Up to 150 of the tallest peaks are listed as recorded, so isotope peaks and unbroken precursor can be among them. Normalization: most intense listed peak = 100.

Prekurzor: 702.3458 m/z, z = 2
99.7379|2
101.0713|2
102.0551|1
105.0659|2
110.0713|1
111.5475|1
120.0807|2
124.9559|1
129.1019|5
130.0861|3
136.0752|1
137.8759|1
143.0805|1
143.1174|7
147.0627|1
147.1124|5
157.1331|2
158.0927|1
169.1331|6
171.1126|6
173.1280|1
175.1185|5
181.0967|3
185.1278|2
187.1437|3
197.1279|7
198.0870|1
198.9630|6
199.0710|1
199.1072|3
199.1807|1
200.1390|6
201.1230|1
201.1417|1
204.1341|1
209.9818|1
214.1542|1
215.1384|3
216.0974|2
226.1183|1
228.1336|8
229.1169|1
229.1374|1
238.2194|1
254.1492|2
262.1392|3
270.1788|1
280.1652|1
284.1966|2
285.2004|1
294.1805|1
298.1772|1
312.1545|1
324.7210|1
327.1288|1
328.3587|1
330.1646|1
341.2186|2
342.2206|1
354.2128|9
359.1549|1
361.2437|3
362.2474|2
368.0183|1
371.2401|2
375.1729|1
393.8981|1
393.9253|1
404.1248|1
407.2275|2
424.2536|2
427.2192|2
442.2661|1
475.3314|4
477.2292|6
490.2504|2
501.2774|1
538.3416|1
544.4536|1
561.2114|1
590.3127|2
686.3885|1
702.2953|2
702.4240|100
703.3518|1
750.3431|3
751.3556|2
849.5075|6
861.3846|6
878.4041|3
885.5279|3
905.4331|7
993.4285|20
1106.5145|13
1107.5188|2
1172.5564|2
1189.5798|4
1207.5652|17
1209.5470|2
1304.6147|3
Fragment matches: y1 at 147.1124; y2 at 262.1392; y4 at 477.2292; y5 at 590.3127; y6 at 750.3431; y7 at 878.4041; y8 at 993.4285; y9 at 1106.5145; y10 at 1207.5652; y11 at 1304.6147; b2 at 197.1279; b3 at 298.1772; y1-H2O at 129.1019; y1-NH3 at 130.0861; y3-NH3 at 359.1549; b3-H2O at 280.1652; a2 at 169.1331; a3 at 270.1788; internal TID-H2O at 312.1545; internal TID at 330.1646; internal DQC(cam) at 404.1248; internal PTID at 427.2192; imm Q at 101.0713; y9 13C at 1107.5188
Shortlist: {"VPTIDQC(cam)LTNDK": 0.99}
PTMs: carbamidomethylation on C7; Theoretical neutral mass: 1402.6762 Da; Error: +0.6 ppm; Bonds covered: 10 of 11; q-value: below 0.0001; Measured neutral mass: 1402.677 Da; Order not shown by the fragments: T9-N10

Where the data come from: Sample: Schistosoma mansoni. Sample details: material: esophageal fragment of adult worm; time: adult, 45 days after mouse infection. The protease used was trypsin. Acquisition was done on Q Exactive HF.